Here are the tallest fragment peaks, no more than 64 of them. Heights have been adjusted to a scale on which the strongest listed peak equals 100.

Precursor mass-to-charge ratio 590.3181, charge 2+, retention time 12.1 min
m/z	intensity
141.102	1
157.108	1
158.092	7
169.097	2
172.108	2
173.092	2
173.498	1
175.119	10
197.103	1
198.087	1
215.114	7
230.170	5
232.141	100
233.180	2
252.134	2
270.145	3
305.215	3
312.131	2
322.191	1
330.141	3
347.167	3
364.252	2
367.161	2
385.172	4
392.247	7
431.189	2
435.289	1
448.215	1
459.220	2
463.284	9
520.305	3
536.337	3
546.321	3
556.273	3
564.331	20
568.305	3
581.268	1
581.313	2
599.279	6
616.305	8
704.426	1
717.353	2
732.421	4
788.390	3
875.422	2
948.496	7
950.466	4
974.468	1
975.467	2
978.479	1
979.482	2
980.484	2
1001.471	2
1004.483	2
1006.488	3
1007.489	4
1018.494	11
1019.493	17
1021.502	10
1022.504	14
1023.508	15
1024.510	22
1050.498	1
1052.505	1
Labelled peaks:
141.102 → int. PA-CO
157.108 → y1-H2O
158.092 → y1-NH3
169.097 → int. PA
173.092 → int. AT
175.119 → y1
215.114 → y2-NH3
232.141 → y2
252.134 → int. ATP-H2O
270.145 → int. ATP
305.215 → cleaved tag
330.141 → y3-NH3
347.167 → y3
364.252 → a1
385.172 → int. PATD
392.247 → b1
431.189 → y4-NH3
435.289 → a2
448.215 → y4
463.284 → b2
536.337 → a3
546.321 → b3-H2O
564.331 → b3
581.313 → precursor-H2O++
599.279 → y6-NH3
616.305 → y6
704.426 → a5
717.353 → y7
732.421 → b5
788.390 → y8
948.496 → b7
Best hit: [TMTpro]-SATPATDGR 99%
Modified residues: a TMTpro tag on the N-terminus; Monoisotopic mass: 1178.6216 Da; Error: +0.0 ppm; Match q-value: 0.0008; Source protein: CaM kinase-like vesicle-associated protein (Camkv, Q63092); Location: 428-436; Measured neutral mass: 1178.622 Da; Residues the ladder does not order: P4-A5

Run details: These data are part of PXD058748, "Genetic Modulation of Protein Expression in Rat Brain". Taxonomy: Rattus norvegicus. Sample conditions: material: whole brain. Protease used: trypsin. Fragment spectra were generated by HCD and measured on Orbitrap Fusion.